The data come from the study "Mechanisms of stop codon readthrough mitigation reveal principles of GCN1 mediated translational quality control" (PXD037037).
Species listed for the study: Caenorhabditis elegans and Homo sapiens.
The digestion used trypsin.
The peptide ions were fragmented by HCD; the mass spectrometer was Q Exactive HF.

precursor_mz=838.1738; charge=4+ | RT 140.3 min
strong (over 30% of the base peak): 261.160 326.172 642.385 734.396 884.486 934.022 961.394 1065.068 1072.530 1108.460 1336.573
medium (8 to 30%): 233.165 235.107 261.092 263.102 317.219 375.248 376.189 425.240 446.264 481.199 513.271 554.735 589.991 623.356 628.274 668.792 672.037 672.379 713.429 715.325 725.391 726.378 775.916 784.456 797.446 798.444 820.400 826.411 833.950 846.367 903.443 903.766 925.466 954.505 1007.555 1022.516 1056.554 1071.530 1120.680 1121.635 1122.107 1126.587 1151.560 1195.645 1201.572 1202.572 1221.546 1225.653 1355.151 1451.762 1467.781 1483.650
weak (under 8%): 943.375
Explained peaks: 317.219 -> y3 +VAK, 446.264 -> y4 +E, 642.385 -> y6 +PV, 713.429 -> y7 +A, 784.456 -> y8 +A, 1467.781 -> y14, 734.396 -> y14++, 798.444 -> y15++ +K, 833.950 -> y16++ +A, 884.486 -> y17++ +T, 589.991 -> y17+++, 934.022 -> y18++ +V, 1007.555 -> y19++ +F, 672.037 -> y19+++, 1065.068 -> y20++ +D, 513.271 -> b5, 715.325 -> b7 +DS, 846.367 -> b8 +M, 961.394 -> b9 +D, 481.199 -> b9++, 1108.460 -> b10 +F, 554.735 -> b10++, 1221.546 -> b11 +L, 1336.573 -> b12 +D, 668.792 -> b12++, 1483.650 -> b13 +F, 903.443 -> b25+++, 725.391 -> y14-H2O++, 1056.554 -> y20-NH3++, 943.375 -> b9-H2O, 233.165 -> internal FL-CO, 235.107 -> internal DF-CO, 261.160 -> internal FL, 263.102 -> internal DF, 326.172 -> internal PVE, 376.189 -> internal DFL, 425.240 -> internal PVEV
Suggested sequence: KPTADDSMDFLDFVTAKPDRSEVAAPVEVAK
Reliability: 99%
Close rivals: none close
Mass error: +3.4 ppm; Share of listed intensity explained: 73%; Protein match: Nucleolar protein 16 (CELE_F49E2.5, A0A4V0IKJ7); Residues: 448-478; Protein's organism: Caenorhabditis elegans